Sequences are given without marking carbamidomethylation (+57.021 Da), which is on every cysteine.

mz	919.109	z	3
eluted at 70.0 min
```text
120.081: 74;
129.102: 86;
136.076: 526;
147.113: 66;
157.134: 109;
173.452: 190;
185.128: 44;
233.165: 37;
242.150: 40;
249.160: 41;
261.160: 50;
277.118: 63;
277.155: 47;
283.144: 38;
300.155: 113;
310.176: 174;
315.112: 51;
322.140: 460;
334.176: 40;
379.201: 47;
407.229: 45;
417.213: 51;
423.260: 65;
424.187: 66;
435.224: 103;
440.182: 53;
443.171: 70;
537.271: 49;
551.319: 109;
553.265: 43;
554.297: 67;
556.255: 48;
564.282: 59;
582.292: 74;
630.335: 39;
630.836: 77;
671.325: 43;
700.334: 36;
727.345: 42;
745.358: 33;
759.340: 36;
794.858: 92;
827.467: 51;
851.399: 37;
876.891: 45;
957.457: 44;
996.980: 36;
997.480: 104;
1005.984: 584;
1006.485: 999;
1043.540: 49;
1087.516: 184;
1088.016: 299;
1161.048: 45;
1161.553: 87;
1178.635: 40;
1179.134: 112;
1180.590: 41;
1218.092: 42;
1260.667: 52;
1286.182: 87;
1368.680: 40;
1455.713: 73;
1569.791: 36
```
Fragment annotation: 147.113 -> y_1 | 310.176 -> y_2 | 423.260 -> y_3 | 551.319 -> y_5 | 827.467 -> y_7 | 1043.540 -> y_9 | 1180.590 -> y_10 | 1368.680 -> y_12 | 1455.713 -> y_13 | 957.457 -> y_17++ | 1005.984 -> y_18++ | 1087.516 -> y_19++ | 1161.048 -> y_20++ | 322.140 -> b_3 | 435.224 -> b_4 | 582.292 -> b_5 | 745.358 -> b_6 | 129.102 -> y_1-H2O | 996.980 -> y_18-H2O++ | 417.213 -> b_4-H2O | 564.282 -> b_5-H2O | 727.345 -> b_6-H2O | 407.229 -> a_4 | 554.297 -> a_5 | 157.134 -> int(AI-CO) | 185.128 -> int(AI) | 233.165 -> int(LF-CO) | 242.150 -> int(QL) | 249.160 -> int(YL-CO) | 261.160 -> int(LF) | 277.155 -> int(YL) | 315.112 -> int(PGC) | 334.176 -> int(GYL) | 443.171 -> int(PGCQ) | 556.255 -> int(PGCQL) | 120.081 -> immonium F | 136.076 -> immonium Y | 1006.485 -> y_18++ iso1 | 1088.016 -> y_19++ iso1 | 1161.553 -> y_20++ iso1
Match: TGYLFYPGCQLSSTHTDYIGAIYK [high, 99%]
Modifications: only the fixed ones
Formula: C127H183N29O38S
Backbone bonds with an ion: 14 of 23
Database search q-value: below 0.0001
Species: Sulfurospirillum multivorans
Neutral mass: 2754.305 Da
Residues whose order the peaks leave open: T1-Y3, G8-L11, S13-T14, T16-D17, Y18-I19, G20-A21

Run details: The study covers Sulfurospirillum multivorans and Sulfurospirillum cavolei NBRC 109482. Sample conditions: material: cells; extract: crude extract, short SDS gel cleanup. Protease for the digest: trypsin. Mass spectrometer: Orbitrap Fusion. Fragmentation method: HCD.